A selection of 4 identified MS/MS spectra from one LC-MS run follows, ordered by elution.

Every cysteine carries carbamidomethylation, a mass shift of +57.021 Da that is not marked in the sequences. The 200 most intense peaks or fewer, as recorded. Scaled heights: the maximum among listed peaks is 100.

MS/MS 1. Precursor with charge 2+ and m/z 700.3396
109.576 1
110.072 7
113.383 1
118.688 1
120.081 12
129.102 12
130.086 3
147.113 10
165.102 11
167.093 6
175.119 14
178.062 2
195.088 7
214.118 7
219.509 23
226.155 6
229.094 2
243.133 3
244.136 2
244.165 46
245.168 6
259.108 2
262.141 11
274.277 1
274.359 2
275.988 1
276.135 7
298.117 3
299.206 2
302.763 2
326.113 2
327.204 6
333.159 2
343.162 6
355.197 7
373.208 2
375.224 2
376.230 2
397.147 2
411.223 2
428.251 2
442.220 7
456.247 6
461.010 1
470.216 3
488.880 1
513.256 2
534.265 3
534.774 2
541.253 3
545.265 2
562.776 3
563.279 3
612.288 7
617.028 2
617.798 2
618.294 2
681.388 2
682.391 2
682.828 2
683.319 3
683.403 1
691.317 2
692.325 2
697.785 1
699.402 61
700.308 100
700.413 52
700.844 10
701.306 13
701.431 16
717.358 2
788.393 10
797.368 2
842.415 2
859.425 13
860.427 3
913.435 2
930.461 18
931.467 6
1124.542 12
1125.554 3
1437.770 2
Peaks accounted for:
mz,ion
147.113,y1
262.141,y2
375.224,y3
717.358,y6
788.393,y7
859.425,y8
930.461,y9
534.265,y10^2+
1124.542,y11
562.776,y11^2+
276.135,b2
333.159,b3
470.216,b4
541.253,b5
612.288,b6
683.319,b7
797.368,b8
129.102,y1-H2O
130.086,y1-NH3
913.435,y9-NH3
617.798,y12-H2O^2+
618.294,y12-NH3^2+
259.108,b2-NH3
442.220,a4
513.256,a5
214.118,int(AAA)
343.162,int(NLD)
110.072,immonium H
120.081,immonium F
563.279,y11^2+ isotope
860.427,y8 isotope
931.467,y9 isotope
1125.554,y11 isotope
Best match: FQGHAAANNNLDK
Certainty: 0.99
Chemical formula: C59H90N20O20 | Explained intensity: 30% | Backbone bonds with an ion: 10 of 12

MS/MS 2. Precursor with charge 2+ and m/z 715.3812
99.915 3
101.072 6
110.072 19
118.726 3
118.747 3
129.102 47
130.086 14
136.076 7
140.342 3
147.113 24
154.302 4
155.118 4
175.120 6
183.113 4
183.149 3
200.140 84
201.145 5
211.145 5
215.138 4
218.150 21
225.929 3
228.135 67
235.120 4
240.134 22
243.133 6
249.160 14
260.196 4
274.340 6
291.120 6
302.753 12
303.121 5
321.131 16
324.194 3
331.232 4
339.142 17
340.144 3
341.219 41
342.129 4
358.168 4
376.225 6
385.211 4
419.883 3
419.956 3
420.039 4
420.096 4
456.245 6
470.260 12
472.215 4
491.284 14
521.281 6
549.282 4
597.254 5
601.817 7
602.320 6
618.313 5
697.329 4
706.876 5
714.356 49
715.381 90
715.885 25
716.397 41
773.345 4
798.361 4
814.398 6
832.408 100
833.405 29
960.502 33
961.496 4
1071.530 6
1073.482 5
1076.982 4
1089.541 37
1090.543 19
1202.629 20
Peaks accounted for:
mz,ion
147.113,y1
218.150,y2
491.284,y5
832.408,y8
960.502,y9
1089.541,y10
1202.629,y11
601.817,y11^2+
228.135,b2
341.219,b3
470.260,b4
129.102,y1-H2O
130.086,y1-NH3
814.398,y8-H2O
1071.530,y10-H2O
324.194,b3-NH3
200.140,a2
715.381,precursor^2+
215.138,int(IE-CO)
243.133,int(IE)
342.129,int(PED)
201.145,a2 isotope
602.320,y11^2+ isotope
715.885,precursor^2+ isotope
833.405,y8 isotope
1090.543,y10 isotope
Best match: NLIEKPEDSSVAK
Certainty: 0.99
Chemical formula: C61H104N16O23 | Explained intensity: 66% | Backbone bonds with an ion: 7 of 12

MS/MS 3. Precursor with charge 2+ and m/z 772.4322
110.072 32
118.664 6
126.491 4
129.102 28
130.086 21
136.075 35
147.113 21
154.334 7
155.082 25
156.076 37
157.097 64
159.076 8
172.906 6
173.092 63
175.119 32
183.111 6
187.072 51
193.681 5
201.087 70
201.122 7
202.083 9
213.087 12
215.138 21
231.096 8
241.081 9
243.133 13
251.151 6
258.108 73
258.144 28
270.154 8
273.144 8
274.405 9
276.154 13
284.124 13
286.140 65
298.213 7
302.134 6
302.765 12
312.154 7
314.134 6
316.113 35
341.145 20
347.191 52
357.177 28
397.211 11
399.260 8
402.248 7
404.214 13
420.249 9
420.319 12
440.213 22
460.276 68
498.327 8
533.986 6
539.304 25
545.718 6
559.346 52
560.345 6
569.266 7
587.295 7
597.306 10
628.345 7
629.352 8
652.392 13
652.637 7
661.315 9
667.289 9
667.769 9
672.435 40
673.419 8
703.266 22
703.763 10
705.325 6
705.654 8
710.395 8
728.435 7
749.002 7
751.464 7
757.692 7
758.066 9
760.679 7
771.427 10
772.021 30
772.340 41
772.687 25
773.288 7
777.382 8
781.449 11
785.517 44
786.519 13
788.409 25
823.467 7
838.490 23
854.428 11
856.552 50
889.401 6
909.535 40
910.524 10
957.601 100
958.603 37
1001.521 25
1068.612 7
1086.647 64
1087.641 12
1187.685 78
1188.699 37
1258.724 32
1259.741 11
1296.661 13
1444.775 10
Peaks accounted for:
mz,ion
147.113,y1
276.154,y2
347.191,y3
460.276,y4
559.346,y5
672.435,y6
785.517,y7
856.552,y8
957.601,y9
1086.647,y10
1187.685,y11
1258.724,y12
1444.775,y14
157.097,b2
286.140,b3
357.177,b4
130.086,y1-NH3
440.213,b5-H2O
569.266,b6-H2O
854.428,b9-H2O
129.102,a2
258.144,a3
155.082,int(AT-H2O)
159.076,int(GE-CO)
173.092,int(AT)
187.072,int(GE)
201.087,int(EA)
213.087,int(TE-H2O)
231.096,int(TE)
258.108,int(GEA)
284.124,int(EAT-H2O)
298.213,int(ALI)
302.134,int(EAT)
399.260,int(TALI)
560.345,y5 isotope
786.519,y7 isotope
958.603,y9 isotope
1087.641,y10 isotope
Best match: VGEATETALIVLAEK
Certainty: 0.99
Chemical formula: C68H118N16O24 | Explained intensity: 58% | Backbone bonds with an ion: 14 of 14

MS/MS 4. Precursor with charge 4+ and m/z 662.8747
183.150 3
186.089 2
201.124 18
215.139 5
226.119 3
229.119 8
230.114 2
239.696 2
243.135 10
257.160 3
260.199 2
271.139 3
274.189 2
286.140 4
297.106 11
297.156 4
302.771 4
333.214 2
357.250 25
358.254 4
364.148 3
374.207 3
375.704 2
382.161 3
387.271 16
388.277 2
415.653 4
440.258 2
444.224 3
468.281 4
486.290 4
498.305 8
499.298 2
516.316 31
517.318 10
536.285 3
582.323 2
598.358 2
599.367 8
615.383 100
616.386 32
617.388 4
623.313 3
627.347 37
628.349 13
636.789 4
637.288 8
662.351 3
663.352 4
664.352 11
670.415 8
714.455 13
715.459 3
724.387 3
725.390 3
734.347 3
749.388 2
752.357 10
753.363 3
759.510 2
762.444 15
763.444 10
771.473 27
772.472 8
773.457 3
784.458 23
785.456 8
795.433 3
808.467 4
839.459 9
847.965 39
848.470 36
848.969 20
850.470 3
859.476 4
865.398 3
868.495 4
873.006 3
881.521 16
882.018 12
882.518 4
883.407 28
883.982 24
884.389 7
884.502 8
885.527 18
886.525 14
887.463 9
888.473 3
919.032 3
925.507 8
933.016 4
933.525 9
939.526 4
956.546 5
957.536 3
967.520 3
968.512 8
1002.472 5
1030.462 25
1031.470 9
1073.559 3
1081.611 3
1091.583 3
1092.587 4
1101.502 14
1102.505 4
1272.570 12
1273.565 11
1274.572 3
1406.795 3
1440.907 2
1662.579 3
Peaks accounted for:
mz,ion
260.199,y2
357.250,y3
486.290,y4
670.415,y6
784.458,y7
881.521,y17^2+
498.305,b4
627.347,b5
887.463,b7
847.965,b15^2+
933.016,b17^2+
468.281,y4-H2O
873.006,y17-NH3^2+
839.459,b15-NH3^2+
358.254,y3 isotope
628.349,b5 isotope
785.456,y7 isotope
848.470,b15^2+ isotope
848.969,b15^2+ 2nd isotope
882.018,y17^2+ isotope
882.518,y17^2+ 2nd isotope
888.473,b7 isotope
Best match: RDLLEPYPALRGVVDAVNALEPIK
Certainty: 0.90
Chemical formula: C120H198N32O35 | Explained intensity: 29% | Backbone bonds with an ion: 9 of 23
Probably mixed in: DLGIHSEMFANGVVELVR, 3+, precursor 662.68. Ions: b2 229.119, y2 274.189, b3 286.140, y3 387.271, y4 516.316, b5 536.285, y5 615.383, b6 623.313, y6 714.455, b7 752.357, y7 771.473, b9 1030.462, b10 1101.502, b12 1272.570

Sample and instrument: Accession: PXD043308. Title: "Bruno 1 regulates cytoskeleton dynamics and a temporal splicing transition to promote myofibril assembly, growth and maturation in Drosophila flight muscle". The biological material was derived from Drosophila melanogaster. The study examines how the CELF family RNA-binding protein Bruno 1 (Bru1) controls myofibril assembly, growth and maturation and a developmental splicing transition in Drosophila indirect flight muscle. Whole-proteome label-free mass spectrometry compared control (w1118) and bru1 mutant (bru1M2) flight muscle at 72 h after puparium formation and in 1-day adults, with 4 biological replicates per genotype, alongside mRNA-Seq. Sample conditions: material: flight muscle. Digestion was done with trypsin. Precursors were fragmented using HCD; instrument: Q Exactive HF.